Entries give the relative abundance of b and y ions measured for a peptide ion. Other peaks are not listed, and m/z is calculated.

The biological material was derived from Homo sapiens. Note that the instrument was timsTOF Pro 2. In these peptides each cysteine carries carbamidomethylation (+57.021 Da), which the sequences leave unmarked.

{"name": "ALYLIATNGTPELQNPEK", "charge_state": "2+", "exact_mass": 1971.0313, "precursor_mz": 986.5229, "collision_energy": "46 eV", "mz_values": [461.276, 574.360, 954.489, 1226.601, 746.445, 1112.558, 1327.649, 645.397, 487.251, 1599.838, 615.310, 917.509, 348.192, 1398.686, 728.394, 373.208, 1485.795, 1018.557, 1511.770, 1055.537, 860.488], "intensity_values": [100, 95, 77, 76, 75, 65, 53, 51, 44, 40, 38, 36, 35, 35, 34, 32, 31, 28, 28, 25, 9], "label": ["b4", "b5", "y8", "y11", "b7", "y10", "y12", "b6", "y4", "b15", "y5", "b9", "b3", "y13", "y6", "y3", "b14", "b10", "y14", "y9", "b8"]}

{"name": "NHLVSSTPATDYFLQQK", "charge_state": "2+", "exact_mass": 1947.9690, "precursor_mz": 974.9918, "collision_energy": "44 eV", "mz_values": [365.193, 464.262, 638.326, 252.109, 1584.790, 551.294, 1210.610, 516.314, 1485.722, 1398.690, 826.446, 907.463, 1433.670, 739.373, 1546.754, 1697.875], "intensity_values": [100, 93, 87, 78, 69, 67, 62, 51, 45, 43, 30, 30, 23, 19, 7, 7], "label": ["b3", "b4", "b6", "b2", "y14", "b5", "y10", "y4", "y13", "y12", "y6", "b9", "b13", "b7", "b14", "y15"]}

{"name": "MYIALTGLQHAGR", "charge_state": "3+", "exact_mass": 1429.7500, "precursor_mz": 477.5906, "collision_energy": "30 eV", "mz_values": [839.448, 738.401, 568.295, 512.288, 952.532, 420.228, 440.236, 476.770, 681.379, 369.704, 479.232, 232.140, 295.111, 303.178, 1023.569, 1136.653, 341.193, 408.195, 284.651, 568.830, 650.362], "intensity_values": [100, 78, 66, 48, 46, 43, 33, 29, 29, 24, 20, 20, 18, 17, 16, 15, 14, 14, 14, 9, 6], "label": ["y8", "y7", "y5", "y10^2+", "y9", "y8^2+", "y4", "y9^2+", "y6", "y7^2+", "b4", "y2", "b2", "y3", "y10", "y11", "y6^2+", "b3", "y5^2+", "y11^2+", "y12^2+"]}

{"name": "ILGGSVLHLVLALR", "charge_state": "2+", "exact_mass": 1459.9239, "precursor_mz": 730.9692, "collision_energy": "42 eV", "mz_values": [821.536, 1234.763, 571.393, 934.620, 684.477, 777.462, 359.240, 1033.688, 288.203, 284.197, 227.175, 341.218, 527.319, 1177.742, 428.250, 472.324, 1347.847, 989.614, 1173.735, 640.403, 1286.819, 1120.720, 1102.698, 890.546], "intensity_values": [100, 52, 40, 33, 26, 24, 22, 17, 13, 11, 11, 9, 9, 8, 8, 8, 8, 7, 7, 6, 6, 4, 2, 2], "label": ["y7", "y12", "y5", "y8", "y6", "b8", "y3", "y9", "y2", "b3", "b2", "b4", "b6", "y11", "b5", "y4", "y13", "b10", "b12", "b7", "b13", "y10", "b11", "b9"]}

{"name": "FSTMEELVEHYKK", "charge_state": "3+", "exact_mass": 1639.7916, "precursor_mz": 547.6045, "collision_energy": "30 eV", "mz_values": [747.369, 653.329, 703.853, 916.525, 803.441, 587.809, 336.155, 523.287, 575.330, 704.373, 596.238, 1045.568, 1174.610], "intensity_values": [100, 85, 74, 61, 60, 58, 53, 45, 42, 33, 31, 18, 18], "label": ["y12^2+", "y10^2+", "y11^2+", "y7", "y6", "y9^2+", "b3", "y8^2+", "y4", "y5", "b5", "y8", "y9"]}

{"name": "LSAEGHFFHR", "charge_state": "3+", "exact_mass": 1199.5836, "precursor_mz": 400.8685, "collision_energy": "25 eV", "mz_values": [800.395, 372.190, 606.315, 500.741, 465.222, 544.257, 1000.475, 272.160, 400.701, 929.438, 459.246, 312.178, 595.283, 743.374], "intensity_values": [100, 97, 96, 87, 78, 73, 45, 44, 43, 35, 33, 27, 21, 8], "label": ["y6", "y5^2+", "y4", "y8^2+", "y7^2+", "y9^2+", "y8", "b3", "y6^2+", "y7", "y3", "y2", "b6", "y5"]}

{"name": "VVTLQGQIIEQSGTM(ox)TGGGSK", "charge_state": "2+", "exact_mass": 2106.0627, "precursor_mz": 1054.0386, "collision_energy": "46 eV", "mz_values": [726.414, 541.334, 405.209, 839.499, 1155.495, 1381.663, 952.583, 811.361, 1026.452, 1268.579, 754.340, 234.145, 506.257], "intensity_values": [100, 99, 85, 85, 85, 73, 66, 59, 56, 50, 45, 11, 11], "label": ["b7", "b5", "y5", "b8", "y12", "y14", "b9", "y9", "y11", "y13", "y8", "y2", "y6"]}

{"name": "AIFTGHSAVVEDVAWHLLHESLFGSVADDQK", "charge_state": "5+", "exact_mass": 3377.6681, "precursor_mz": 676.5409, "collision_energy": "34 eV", "mz_values": [576.262, 819.384, 675.331, 390.198, 762.363, 1027.010, 991.492, 860.926, 966.453, 505.225, 1227.600, 1134.058, 1107.061, 884.462, 898.452, 483.730, 1297.648, 1079.537, 627.325, 1166.569, 699.357, 1295.611], "intensity_values": [100, 96, 78, 76, 76, 61, 56, 54, 51, 49, 48, 47, 43, 39, 39, 33, 31, 29, 29, 28, 11, 5], "label": ["y5", "y8", "y6", "y3", "y7", "y18^2+", "y17^2+", "b16^2+", "y9", "y4", "b12", "y20^2+", "b20^2+", "b9", "y16^2+", "y9^2+", "y23^2+", "y10", "b6", "y11", "b14^2+", "y12"]}

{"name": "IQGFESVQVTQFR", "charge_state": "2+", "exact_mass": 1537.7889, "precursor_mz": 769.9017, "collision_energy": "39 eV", "mz_values": [551.294, 778.421, 964.521, 650.362, 1297.654, 877.489, 322.187, 575.282, 761.383, 242.150, 1240.632, 446.240, 299.171, 450.246, 662.314, 1093.564, 1425.712, 1089.557, 889.441, 988.510], "intensity_values": [100, 92, 61, 60, 29, 27, 26, 26, 23, 22, 21, 19, 17, 14, 14, 14, 13, 13, 11, 10], "label": ["y4", "y6", "y8", "y5", "y11", "y7", "y2", "b5", "b7", "b2", "y10", "b4", "b3", "y3", "b6", "y9", "y12", "b10", "b8", "b9"]}